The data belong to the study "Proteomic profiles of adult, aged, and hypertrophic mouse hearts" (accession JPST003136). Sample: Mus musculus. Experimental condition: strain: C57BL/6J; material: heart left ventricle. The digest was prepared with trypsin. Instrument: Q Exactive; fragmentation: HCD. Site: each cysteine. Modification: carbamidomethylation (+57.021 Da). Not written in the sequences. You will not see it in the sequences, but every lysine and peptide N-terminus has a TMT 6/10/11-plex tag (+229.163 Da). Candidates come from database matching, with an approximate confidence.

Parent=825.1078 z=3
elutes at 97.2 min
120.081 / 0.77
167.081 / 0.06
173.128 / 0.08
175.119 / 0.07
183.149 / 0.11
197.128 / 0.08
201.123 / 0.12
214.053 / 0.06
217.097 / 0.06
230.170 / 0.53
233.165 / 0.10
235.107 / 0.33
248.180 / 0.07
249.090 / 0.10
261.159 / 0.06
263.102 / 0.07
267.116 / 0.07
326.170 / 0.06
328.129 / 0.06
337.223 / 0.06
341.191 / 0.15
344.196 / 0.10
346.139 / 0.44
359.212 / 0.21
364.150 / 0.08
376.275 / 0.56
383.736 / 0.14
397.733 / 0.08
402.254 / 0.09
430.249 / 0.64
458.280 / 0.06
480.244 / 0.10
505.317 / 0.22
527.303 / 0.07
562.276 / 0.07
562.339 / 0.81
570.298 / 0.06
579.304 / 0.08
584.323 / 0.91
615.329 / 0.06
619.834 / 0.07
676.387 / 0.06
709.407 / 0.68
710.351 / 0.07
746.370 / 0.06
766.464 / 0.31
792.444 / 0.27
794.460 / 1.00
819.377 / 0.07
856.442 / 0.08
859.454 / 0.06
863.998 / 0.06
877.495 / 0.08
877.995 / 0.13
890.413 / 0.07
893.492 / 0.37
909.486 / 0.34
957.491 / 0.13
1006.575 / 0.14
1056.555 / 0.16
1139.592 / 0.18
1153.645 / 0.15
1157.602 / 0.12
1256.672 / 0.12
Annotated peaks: 376.275 y1 +K, 505.317 y2 +E, 562.339 y3 +G, 709.407 y4 +F, 856.442 y5 +M[+15.9949], 957.491 y6 +T, 359.212 b1 +E, 430.249 b2 +A, 527.303 b3 +P, 584.323 b4 +G, 794.460 b6 +PI, 909.486 b7 +N[+0.9840], 1056.555 b8 +F, 1157.602 b9 +T, 1256.672 b10 +V, 792.444 y5-CH4SO, 893.492 y6-CH4SO, 1006.575 y7-CH4SO, 1153.645 y8-CH4SO, 1139.592 b9-H2O, 402.254 a2, 766.464 a6, 173.128 int TV-CO, 201.123 int TV, 233.165 int FL-CO, 235.107 int N[+0.9840]F-CO, 249.090 int TM[+15.9949], 261.159 int FL, 263.102 int N[+0.9840]F, 326.170 int PIN[+0.9840], 346.139 int N[+0.9840]FT-H2O, 364.150 int N[+0.9840]FT, 480.244 int PGPIN[+0.9840], 120.081 imm(F), 230.170 intact tag
ID: EAPGPIN[+0.9840]FTVFLTM[+15.9949]FGEK
Estimated probability: 0.99
PTMs: deamidation on N7 and oxidation on M14
Chemical formula: C110[13C]8H179N21[15N]2O32S
Monoisotopic mass: 2472.3016 Da
Mass error: -0.0 ppm
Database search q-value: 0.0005
Neutral mass: 2472.302 Da